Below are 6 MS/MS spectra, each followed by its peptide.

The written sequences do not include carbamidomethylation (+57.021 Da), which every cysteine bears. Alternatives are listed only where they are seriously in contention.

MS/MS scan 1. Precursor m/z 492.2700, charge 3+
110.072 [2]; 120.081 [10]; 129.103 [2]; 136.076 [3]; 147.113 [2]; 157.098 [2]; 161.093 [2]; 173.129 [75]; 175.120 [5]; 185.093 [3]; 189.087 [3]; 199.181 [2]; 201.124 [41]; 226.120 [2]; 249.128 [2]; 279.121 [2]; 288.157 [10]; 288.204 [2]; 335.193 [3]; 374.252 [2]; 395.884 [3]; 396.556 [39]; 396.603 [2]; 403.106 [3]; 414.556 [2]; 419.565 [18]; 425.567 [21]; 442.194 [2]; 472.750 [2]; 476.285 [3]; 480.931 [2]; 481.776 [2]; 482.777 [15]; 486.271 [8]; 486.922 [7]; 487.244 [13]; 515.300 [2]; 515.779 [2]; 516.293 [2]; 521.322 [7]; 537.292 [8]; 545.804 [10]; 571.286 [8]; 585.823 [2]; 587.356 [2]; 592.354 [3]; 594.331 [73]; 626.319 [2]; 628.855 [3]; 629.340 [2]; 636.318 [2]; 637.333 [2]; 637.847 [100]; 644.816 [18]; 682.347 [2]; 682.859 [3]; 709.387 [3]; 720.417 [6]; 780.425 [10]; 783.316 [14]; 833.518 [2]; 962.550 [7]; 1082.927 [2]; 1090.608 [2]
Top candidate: SLSPQELQAFKRA
Match confidence: 0.99
Precursor neutral mass: 1473.788 Da
Peaks accounted for: {"F immonium": 120.081, "internal SP-CO": 157.098, "a2": 173.129, "internal SP": 185.093, "b2": 201.124, "internal PQ": 226.120, "b3": 288.157, "y3": 374.252, "y10+++": 396.556, "y11+++": 425.567, "internal SPQE": 442.194, "y8++": 481.776, "prec-H2O+++": 486.271, "y4": 521.322, "y9-NH3++": 537.292, "y9++": 545.804, "y10-NH3++": 585.823, "y5": 592.354, "y10++": 594.331, "y11-NH3++": 629.340, "y11++": 637.847, "y6": 720.417, "y8": 962.550, "y9": 1090.608}

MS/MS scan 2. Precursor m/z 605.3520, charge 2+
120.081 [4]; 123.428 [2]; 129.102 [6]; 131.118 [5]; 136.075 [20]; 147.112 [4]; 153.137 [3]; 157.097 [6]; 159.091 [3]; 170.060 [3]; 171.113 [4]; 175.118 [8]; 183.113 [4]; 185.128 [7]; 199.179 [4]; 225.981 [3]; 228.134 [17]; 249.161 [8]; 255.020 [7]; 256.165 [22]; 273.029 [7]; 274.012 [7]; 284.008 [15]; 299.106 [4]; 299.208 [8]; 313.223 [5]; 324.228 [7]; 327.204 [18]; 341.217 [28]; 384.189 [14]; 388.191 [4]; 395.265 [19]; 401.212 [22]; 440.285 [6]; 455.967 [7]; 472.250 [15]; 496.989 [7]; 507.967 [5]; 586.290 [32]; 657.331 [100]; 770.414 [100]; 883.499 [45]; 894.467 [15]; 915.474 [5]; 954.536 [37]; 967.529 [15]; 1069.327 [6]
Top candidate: VGVALLANAPER
Match confidence: 0.99
Organism: Homo sapiens
Precursor neutral mass: 1208.689 Da
Peaks accounted for: {"a2": 129.102, "b2": 157.097, "internal VA": 171.113, "y1": 175.118, "internal AL": 185.128, "internal GVA": 228.134, "b3": 256.165, "a4": 299.208, "b4": 327.204, "internal GVAL": 341.217, "y3-NH3": 384.189, "y3": 401.212, "b5": 440.285, "y4": 472.250, "y5": 586.290, "y6": 657.331, "y7": 770.414, "y8": 883.499, "y9": 954.536}

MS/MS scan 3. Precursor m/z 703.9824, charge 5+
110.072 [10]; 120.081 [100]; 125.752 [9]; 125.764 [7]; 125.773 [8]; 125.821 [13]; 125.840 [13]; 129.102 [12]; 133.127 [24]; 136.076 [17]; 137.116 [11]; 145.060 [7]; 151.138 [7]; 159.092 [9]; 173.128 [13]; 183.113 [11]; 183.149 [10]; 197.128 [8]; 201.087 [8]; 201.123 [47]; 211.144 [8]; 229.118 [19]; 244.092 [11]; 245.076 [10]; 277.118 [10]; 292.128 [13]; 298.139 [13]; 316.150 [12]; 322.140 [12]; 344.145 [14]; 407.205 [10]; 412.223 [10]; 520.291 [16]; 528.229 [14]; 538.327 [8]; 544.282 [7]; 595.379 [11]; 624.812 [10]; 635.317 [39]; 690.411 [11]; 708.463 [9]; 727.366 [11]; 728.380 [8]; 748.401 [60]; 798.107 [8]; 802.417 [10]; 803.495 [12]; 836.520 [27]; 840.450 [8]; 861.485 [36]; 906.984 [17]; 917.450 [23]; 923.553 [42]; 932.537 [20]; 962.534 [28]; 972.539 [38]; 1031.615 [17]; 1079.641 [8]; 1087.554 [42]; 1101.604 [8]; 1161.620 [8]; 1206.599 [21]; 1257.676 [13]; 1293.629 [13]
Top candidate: LKDDQVKKIDKYLYAMRLSDETLIDIMTR picked at isotope +1
Match confidence: 0.90
Organism: Homo sapiens
Precursor neutral mass: 3514.876 Da (M+1 peak)
Peaks accounted for: {"Y immonium": 136.076, "internal LSD-H2O": 298.139, "internal LSD": 316.150, "y3": 407.205, "y4": 520.291, "y5": 635.317, "y6": 748.401, "y7": 861.485, "y8": 962.534, "y10": 1206.599, "y11": 1293.629}

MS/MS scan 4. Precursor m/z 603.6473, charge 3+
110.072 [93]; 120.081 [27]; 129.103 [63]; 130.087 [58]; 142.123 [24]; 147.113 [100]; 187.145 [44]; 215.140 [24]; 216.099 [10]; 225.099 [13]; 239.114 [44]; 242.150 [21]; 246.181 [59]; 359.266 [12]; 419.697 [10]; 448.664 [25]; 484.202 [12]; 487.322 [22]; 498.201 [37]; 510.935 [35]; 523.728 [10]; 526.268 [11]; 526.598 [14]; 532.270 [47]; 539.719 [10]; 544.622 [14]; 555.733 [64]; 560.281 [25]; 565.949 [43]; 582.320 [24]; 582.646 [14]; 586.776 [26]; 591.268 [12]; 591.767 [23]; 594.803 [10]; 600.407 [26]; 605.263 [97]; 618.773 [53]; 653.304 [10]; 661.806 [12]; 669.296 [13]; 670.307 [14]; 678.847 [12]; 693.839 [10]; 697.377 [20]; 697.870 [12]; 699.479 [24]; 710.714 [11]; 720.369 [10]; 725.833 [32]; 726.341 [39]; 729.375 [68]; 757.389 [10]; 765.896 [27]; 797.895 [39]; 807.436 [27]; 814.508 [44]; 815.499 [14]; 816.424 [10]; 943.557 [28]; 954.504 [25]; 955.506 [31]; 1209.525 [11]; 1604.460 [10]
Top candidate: LTHTM(+15.99)EHEDVIQIVK
Match confidence: 0.99
Organism: Homo sapiens
Precursor neutral mass: 1807.920 Da
Peaks accounted for: {"H immonium": 110.072, "y1-H2O": 129.103, "y1-NH3": 130.087, "y1": 147.113, "a2": 187.145, "b2": 215.140, "internal TH": 239.114, "internal IQ": 242.150, "y2": 246.181, "y3": 359.266, "y4": 487.322, "y13+++": 532.270, "b9++": 555.733, "y14+++": 565.949, "y5": 600.407, "b10++": 605.263, "b11++": 661.806, "y11++": 678.847, "y12-CH4SO++": 697.377, "y6": 699.479, "y12-H2O++": 720.369, "b12++": 725.833, "b12++ 13C": 726.341, "y12++": 729.375, "y13-CH4SO++": 765.896, "y13++": 797.895, "y7": 814.508, "y8": 943.557, "b10": 1209.525}

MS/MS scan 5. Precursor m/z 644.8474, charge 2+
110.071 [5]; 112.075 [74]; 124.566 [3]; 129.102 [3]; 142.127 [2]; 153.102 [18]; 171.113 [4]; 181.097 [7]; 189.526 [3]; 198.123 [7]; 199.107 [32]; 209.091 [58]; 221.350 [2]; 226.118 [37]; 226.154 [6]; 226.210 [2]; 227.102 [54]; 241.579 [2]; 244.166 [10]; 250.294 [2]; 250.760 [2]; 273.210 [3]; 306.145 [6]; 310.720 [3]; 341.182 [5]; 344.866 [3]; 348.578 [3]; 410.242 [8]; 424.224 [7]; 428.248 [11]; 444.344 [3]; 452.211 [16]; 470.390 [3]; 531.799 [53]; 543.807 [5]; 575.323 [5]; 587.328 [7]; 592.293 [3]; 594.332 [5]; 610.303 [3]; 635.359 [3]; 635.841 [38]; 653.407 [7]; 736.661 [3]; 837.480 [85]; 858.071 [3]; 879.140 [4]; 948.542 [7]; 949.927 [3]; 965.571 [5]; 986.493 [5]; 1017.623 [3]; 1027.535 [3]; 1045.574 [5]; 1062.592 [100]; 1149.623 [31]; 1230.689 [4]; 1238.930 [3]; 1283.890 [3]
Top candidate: (+42.01)-PSPKPSPQPSPK
Match confidence: 0.90
Precursor neutral mass: 1287.680 Da
Peaks accounted for: {"a1": 112.075, "y1-H2O": 129.102, "internal PQ-CO": 198.123, "a2": 199.107, "b2-H2O": 209.091, "internal PQ": 226.118, "y2-H2O": 226.154, "b2": 227.102, "y2": 244.166, "b3-H2O": 306.145, "y4-H2O": 410.242, "y4": 428.248, "y10++": 531.799, "prec-H2O++": 635.841, "y10-NH3": 1045.574, "y10": 1062.592, "y11": 1149.623}

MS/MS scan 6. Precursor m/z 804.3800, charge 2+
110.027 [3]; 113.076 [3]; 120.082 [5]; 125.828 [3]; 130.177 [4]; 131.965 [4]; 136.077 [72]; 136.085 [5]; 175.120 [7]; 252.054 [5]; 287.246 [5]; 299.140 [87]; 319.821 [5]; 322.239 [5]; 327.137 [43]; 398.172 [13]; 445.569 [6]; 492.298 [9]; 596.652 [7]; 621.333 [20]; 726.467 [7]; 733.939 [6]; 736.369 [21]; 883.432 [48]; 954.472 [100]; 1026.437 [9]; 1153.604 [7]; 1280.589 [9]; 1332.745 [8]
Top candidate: (+42.01)-ERYYAFDEAFVR
Match confidence: 0.90
Organism: Homo sapiens
Precursor neutral mass: 1606.745 Da
Peaks accounted for: {"F immonium": 120.082, "Y immonium": 136.077, "y1": 175.120, "internal YY-CO": 299.140, "internal YY": 327.137, "internal YYA": 398.172, "y4": 492.298, "y5": 621.333, "y6": 736.369, "y7": 883.432, "y8": 954.472, "y10": 1280.589}

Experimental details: This one is from Homo sapiens. Fragmentation mode: HCD.